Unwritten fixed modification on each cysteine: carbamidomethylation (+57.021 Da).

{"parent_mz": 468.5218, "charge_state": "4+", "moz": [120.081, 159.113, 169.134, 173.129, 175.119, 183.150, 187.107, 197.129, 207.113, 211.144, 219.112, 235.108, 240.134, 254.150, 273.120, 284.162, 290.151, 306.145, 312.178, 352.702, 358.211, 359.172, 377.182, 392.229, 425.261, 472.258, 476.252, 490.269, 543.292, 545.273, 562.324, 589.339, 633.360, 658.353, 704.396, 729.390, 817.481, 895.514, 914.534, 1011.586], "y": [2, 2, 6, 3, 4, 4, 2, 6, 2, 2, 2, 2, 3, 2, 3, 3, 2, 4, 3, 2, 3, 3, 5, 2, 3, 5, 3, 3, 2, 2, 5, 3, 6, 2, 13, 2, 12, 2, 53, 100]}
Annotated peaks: imm F at 120.081; a2 at 159.113; y1 at 175.119; LP-28 internal at 183.150; b2 at 187.107; SF-28 internal at 207.113; LP internal at 211.144; FA internal at 219.112; SF internal at 235.108; FAA internal at 290.151; SFA internal at 306.145; y2 at 312.178; y6^2 at 352.702; SFAA internal at 377.182; y3 at 425.261; b5 at 476.252; y4 at 562.324; b6 at 589.339; y5 at 633.360; y6 at 704.396; b8-18 at 729.390; y7 at 817.481; y8 at 914.534; y9 at 1011.586
Call: VSFAALASLPPLAAHLHR
Posterior probability: 99%
Mods: none | Intensity explained: 83% | Cleavages seen: 12 of 17 | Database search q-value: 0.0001 | Protein match: Coatomer subunit alpha (LOC113495443, A0A7E5VNQ1) | Residues: 981-998 | Precursor neutral mass: 1870.058 Da | Order taken from the database: V1-S2, F3-A5, A7-L9

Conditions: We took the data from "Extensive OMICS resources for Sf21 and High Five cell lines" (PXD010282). The study covers Spodoptera frugiperda and Trichoplusia ni. Recorded for this sample: strain: High Five; material: cells; extract: tryptic peptides, high pH reversed-phase prefractionated; method: MaxQuant Andromeda peak list, HCD FTMS. Digestion: trypsin. Where isotope peaks gave a fragment's charge, it was converted to its singly charged m/z.